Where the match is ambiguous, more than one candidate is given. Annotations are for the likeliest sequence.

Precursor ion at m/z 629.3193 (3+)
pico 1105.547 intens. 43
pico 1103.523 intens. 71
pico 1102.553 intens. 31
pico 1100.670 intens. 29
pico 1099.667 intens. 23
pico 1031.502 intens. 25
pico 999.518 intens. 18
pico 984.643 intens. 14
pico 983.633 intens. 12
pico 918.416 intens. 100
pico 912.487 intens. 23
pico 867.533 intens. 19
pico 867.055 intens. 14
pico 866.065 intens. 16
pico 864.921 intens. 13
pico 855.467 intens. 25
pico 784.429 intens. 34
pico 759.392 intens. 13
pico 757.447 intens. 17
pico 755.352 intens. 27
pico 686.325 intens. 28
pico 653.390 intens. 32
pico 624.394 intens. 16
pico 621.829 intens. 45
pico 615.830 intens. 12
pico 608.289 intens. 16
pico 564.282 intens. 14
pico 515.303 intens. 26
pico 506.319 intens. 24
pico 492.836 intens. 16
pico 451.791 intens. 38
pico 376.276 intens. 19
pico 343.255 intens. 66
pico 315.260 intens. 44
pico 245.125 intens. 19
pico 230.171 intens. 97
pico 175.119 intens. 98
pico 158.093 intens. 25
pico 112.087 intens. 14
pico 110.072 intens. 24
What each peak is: 175.119 y1, 230.171 intact tag, 343.255 b1, 315.260 a1, 686.325 y12++, 515.303 b3, 158.093 y1-NH3, 110.072 immonium H, 112.087 immonium R-NH3, 759.392 y7
Ranking: {"[TMT6plex]-LGDVYVNDAFGTAHR plus a sodium ion in place of a proton (+21.982 Da), site not determined": "40%"}
Neutral mass: 1884.936 Da

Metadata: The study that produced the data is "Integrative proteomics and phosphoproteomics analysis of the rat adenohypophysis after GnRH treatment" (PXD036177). The sample derives from Rattus norvegicus. Conditions of this sample: material: adenohypophysis; multiplexed conditions: negative control and GnRH (gonadorelin) treated. The peptides come from proteins digested with trypsin. Which instrument and fragmentation? Q Exactive HF and HCD.